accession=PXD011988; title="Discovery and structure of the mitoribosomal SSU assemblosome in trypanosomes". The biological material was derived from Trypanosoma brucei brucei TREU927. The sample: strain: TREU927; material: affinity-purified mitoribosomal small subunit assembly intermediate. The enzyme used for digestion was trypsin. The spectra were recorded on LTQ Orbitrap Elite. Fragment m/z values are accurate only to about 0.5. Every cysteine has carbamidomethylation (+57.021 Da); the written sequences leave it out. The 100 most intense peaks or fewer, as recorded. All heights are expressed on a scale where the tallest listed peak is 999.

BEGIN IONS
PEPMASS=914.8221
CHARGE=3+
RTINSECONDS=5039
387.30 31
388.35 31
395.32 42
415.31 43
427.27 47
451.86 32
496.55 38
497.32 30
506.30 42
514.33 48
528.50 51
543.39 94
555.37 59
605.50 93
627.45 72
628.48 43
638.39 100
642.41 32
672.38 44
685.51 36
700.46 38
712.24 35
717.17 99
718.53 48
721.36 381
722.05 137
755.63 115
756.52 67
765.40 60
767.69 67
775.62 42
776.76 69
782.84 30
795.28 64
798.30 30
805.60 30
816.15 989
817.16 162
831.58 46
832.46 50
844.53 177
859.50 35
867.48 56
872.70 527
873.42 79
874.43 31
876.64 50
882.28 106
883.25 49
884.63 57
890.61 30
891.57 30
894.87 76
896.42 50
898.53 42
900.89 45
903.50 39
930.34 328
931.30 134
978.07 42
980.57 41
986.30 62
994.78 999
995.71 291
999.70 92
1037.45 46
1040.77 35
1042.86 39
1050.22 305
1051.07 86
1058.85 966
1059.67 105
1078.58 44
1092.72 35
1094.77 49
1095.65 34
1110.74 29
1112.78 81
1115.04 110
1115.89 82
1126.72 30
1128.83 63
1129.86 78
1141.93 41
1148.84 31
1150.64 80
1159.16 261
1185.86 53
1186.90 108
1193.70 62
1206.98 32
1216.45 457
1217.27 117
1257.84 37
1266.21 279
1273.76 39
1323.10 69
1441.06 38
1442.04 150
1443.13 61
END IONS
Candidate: VLVDSLQEDLPTPFALMGISLDGRR (confidence 99%)
Calculated mass: 2741.4422 Da; Cleavages seen: 13 of 24; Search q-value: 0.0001; Organism: Trypanosoma brucei; Residues the ladder does not order: V1-L2, P13-M17, G18-D22, G23-R25
Interpreted peaks:
m/z 388.35: y3+
m/z 427.27: b4+
m/z 514.33: b5+
m/z 605.50: b11++
m/z 627.45: b6+
m/z 717.17: y13++
m/z 755.63: b7+
m/z 756.52: b7+ iso1
m/z 816.15: y15++
m/z 844.53: y23+++
m/z 867.48: b8-NH3+
m/z 872.70: y16++
m/z 873.42: y8+
m/z 874.43: y8+ iso1
m/z 930.34: y17++
m/z 994.78: y18++
m/z 999.70: b9+
m/z 1058.85: y19++
m/z 1112.78: b10+
m/z 1115.04: y20++
m/z 1216.45: y22++